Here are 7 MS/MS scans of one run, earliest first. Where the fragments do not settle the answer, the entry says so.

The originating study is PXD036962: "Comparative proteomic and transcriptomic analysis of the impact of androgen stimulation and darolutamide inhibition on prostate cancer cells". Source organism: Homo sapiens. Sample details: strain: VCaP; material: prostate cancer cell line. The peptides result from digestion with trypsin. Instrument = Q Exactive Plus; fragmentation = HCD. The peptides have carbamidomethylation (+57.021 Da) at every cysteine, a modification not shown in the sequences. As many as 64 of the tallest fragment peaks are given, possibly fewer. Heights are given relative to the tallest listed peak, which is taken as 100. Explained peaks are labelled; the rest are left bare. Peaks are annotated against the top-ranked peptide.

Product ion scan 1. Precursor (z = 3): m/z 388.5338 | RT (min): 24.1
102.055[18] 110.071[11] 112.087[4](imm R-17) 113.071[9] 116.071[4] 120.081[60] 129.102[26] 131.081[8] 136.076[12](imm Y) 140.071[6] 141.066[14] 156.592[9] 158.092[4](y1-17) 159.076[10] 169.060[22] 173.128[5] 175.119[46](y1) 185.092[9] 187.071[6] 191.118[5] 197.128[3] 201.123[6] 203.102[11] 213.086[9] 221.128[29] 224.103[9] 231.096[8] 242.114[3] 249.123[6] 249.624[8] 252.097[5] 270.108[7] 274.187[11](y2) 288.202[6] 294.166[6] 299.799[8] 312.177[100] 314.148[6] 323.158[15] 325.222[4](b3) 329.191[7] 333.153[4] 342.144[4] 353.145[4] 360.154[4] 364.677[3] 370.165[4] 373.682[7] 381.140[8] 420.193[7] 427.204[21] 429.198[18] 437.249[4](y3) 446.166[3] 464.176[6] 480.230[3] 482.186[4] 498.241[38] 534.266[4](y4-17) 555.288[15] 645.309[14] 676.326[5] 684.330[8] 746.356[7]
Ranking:
- KPVDGDNYVR selected as M+1 - leaning
Measured neutral mass: 1162.580 Da (M+1 peak)

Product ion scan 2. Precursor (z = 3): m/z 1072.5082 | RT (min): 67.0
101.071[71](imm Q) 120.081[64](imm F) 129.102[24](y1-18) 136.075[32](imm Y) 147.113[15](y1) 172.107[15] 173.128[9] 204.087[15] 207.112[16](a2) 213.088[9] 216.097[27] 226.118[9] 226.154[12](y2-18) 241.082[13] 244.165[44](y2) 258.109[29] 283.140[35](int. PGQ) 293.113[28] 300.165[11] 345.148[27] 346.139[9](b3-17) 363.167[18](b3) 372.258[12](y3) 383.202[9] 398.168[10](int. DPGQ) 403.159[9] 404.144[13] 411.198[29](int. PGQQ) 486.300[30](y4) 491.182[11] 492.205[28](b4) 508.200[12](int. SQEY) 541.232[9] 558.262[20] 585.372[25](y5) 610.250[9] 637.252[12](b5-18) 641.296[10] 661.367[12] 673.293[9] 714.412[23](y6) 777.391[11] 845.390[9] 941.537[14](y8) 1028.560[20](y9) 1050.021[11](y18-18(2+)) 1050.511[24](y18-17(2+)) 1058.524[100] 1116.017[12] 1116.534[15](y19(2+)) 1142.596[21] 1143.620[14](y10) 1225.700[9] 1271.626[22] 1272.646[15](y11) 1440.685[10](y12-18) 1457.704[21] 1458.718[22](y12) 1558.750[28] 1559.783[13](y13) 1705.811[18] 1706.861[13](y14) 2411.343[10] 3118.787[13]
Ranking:
- FSQEYESIDPGQQFTWEN[Deamidated]SNLEVNKPK - tentative
- FSQEYESIDPGQQFTWENSNLEVNKPK selected as M+1 - doubtful
A deamidated peptide is hard to tell from a heavier isotope of the unmodified one.
Measured neutral mass: 3214.503 Da

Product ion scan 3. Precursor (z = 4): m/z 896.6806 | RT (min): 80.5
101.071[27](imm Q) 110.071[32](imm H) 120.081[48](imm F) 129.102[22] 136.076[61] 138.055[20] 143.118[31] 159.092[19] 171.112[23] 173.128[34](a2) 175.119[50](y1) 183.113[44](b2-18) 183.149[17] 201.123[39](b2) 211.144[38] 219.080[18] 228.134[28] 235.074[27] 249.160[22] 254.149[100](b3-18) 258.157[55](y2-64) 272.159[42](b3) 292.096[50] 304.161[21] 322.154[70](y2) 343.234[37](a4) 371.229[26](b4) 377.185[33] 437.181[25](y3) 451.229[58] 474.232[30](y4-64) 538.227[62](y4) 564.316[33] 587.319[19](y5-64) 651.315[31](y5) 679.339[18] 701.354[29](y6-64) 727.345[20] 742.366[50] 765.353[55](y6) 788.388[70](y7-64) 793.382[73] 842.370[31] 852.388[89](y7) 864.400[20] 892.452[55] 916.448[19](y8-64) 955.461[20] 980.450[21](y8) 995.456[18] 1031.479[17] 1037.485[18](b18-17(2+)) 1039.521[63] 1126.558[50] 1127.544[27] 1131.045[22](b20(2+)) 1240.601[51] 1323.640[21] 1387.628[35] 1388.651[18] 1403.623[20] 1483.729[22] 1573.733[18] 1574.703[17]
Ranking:
- LSAVQFMLNNHTSEHFSFLGINNQSNLTDM[Oxidation]R selected as M+2 - leaning
Measured neutral mass: 3582.693 Da (M+2 peak)

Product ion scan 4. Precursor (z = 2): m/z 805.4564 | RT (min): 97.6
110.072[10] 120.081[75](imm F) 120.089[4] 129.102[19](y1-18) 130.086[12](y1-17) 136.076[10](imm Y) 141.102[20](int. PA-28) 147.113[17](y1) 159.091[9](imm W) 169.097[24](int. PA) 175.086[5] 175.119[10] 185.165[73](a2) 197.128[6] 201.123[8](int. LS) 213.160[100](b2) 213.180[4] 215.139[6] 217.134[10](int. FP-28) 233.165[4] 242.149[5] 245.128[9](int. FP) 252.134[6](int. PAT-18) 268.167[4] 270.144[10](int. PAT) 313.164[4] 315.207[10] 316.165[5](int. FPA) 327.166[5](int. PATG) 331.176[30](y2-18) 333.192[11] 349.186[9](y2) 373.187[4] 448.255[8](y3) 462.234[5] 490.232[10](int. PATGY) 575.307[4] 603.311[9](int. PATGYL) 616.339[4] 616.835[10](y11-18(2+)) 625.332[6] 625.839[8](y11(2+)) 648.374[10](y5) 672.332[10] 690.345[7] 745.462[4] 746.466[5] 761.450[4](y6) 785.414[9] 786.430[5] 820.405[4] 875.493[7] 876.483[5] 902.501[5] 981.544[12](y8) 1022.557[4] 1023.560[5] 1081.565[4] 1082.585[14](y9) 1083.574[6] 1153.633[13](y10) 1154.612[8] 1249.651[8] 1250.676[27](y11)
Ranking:
- VLFPATGYLSIVW[Oxidation]K - leaning
Measured neutral mass: 1608.898 Da

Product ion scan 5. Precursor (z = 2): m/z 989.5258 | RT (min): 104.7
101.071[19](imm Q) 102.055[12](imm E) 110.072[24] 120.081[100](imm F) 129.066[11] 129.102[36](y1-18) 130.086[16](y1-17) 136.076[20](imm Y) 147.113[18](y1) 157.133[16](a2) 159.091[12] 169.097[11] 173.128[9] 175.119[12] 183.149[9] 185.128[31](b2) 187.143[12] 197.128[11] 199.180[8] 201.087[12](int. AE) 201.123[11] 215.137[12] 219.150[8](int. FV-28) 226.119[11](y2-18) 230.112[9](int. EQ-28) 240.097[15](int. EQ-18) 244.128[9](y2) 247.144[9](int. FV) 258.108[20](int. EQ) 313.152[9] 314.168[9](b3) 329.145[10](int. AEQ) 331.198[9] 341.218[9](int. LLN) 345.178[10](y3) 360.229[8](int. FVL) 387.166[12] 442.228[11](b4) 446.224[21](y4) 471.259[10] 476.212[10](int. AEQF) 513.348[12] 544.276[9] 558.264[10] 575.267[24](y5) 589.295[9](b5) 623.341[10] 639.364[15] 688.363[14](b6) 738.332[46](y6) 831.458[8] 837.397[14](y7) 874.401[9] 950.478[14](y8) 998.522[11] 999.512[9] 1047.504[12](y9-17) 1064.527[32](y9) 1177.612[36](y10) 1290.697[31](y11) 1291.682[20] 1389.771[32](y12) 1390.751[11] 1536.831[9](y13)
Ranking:
- LAEQFVLLNLVYETTD[Dehydrated]K - fairly confident
Mods: dehydration on D16
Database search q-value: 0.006
Measured neutral mass: 1977.037 Da

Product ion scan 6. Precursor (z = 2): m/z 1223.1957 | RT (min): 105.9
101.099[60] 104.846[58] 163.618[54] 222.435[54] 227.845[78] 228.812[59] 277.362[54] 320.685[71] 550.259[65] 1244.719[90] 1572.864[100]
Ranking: none found
Measured neutral mass: 2444.377 Da

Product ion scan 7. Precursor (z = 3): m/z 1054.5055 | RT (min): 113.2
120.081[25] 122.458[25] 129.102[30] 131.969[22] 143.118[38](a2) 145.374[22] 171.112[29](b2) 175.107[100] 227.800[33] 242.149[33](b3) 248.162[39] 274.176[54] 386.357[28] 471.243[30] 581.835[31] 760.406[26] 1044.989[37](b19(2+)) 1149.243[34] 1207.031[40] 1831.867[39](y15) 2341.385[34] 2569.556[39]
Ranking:
- GLAGIRDAM[Oxidation]WELLTNESTNHSWDVLCR selected as M+1 - tentative
Measured neutral mass: 3160.495 Da (M+1 peak)